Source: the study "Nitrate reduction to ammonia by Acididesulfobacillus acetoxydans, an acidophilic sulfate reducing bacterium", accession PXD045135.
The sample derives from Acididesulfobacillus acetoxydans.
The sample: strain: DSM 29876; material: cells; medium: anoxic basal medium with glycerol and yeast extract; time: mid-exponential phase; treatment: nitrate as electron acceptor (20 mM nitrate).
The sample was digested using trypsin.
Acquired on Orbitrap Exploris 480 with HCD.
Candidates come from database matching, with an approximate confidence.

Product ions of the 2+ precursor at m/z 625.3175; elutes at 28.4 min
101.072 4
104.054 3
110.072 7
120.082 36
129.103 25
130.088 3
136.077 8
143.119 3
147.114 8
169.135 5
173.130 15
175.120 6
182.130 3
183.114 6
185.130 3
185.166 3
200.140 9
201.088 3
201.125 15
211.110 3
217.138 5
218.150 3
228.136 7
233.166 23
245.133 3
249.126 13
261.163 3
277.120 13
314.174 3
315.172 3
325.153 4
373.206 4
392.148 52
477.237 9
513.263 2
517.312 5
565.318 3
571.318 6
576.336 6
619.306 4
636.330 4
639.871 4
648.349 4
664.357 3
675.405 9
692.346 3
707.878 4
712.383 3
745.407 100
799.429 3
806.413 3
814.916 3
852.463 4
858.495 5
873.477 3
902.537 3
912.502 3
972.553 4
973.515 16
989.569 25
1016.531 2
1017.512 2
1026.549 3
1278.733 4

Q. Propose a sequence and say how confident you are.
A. FEDIPMASALR - near certain, 99%

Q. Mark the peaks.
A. 175.120 y1, 517.312 y5, 648.349 y6, 745.407 y7, 373.206 y7 2+, 858.495 y8, 973.515 y9, 277.120 b2, 392.148 b3, 249.126 a2, 185.130 int(AL), 104.054 imm. M, 120.082 imm. F
Likely co-fragmented peptide: FISNLVNLTTK, 2+, precursor 625.37. Ions: 147.114 y1, 261.163 b2, 576.336 y5, 675.405 y6, 902.537 y8, 989.569 y9